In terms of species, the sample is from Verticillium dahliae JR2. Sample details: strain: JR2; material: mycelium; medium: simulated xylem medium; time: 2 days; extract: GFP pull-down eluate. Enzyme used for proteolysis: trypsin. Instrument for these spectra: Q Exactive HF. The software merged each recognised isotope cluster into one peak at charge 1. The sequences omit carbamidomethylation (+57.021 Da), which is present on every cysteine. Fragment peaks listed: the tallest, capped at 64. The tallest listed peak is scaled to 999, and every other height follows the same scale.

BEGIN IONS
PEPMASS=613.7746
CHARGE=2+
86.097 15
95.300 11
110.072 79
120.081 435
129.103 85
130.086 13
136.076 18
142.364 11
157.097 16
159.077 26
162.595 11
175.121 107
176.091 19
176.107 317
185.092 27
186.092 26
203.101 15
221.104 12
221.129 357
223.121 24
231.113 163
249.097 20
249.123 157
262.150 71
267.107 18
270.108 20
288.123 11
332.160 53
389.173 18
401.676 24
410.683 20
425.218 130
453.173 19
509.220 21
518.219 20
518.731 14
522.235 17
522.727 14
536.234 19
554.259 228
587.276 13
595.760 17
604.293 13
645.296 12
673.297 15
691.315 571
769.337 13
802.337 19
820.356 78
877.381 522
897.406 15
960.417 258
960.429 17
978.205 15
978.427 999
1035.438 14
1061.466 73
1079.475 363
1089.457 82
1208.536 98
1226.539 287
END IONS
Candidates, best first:
- FTTGEHEYSR (99%)
PTMs: none; Molecular formula: C53H75N15O19; Calculated mass: 1225.5364 Da; Error: -1.4 ppm; Explained intensity: 84%; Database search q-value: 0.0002
Ions assigned:
- y8, 978.427
- y5, 691.315
- y7, 877.381
- imm. F, 120.081
- y9, 1079.475
- a2, 221.129
- p, 1226.539
- y8-H2O, 960.417
- y4, 554.259
- b2-H2O, 231.113
- b2, 249.123
- y3, 425.218
- y1, 175.121
- imm. H, 110.072
- y6, 820.356
- y9-H2O, 1061.466
- y2, 262.150
- b3-H2O, 332.160
- int TT-H2O, 185.092
- int TG, 159.077
- b7^2, 401.676
- y6^2, 410.683
- b5-H2O, 518.219
- int EH-H2O, 249.097
- b7, 802.337
- int GEHE, 453.173
- b5, 536.234
- imm. Y, 136.076
- int EH, 267.107
- b6, 673.297
- int TT, 203.101
- a6, 645.296